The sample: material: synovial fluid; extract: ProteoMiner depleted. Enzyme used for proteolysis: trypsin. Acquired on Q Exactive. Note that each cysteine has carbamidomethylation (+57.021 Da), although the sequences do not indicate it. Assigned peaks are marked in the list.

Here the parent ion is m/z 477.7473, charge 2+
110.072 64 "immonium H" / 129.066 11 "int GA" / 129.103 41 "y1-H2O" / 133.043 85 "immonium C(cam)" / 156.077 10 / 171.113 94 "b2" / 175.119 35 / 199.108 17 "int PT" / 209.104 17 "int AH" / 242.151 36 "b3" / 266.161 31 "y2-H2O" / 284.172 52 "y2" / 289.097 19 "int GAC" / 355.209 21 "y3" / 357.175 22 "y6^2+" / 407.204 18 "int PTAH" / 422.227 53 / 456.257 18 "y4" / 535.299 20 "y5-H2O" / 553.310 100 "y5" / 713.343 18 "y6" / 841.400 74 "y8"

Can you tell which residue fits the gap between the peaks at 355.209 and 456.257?
The distance between the peaks is 101.048, which fits the residue mass of threonine (T), 101.048.

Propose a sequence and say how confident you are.
  IGACPTAHK, probability 99%

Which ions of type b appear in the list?
b2 and b3.

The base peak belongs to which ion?
The annotation at m/z 553.310 is y5, which stands for the last 5 residues (PTAHK), charge 1+.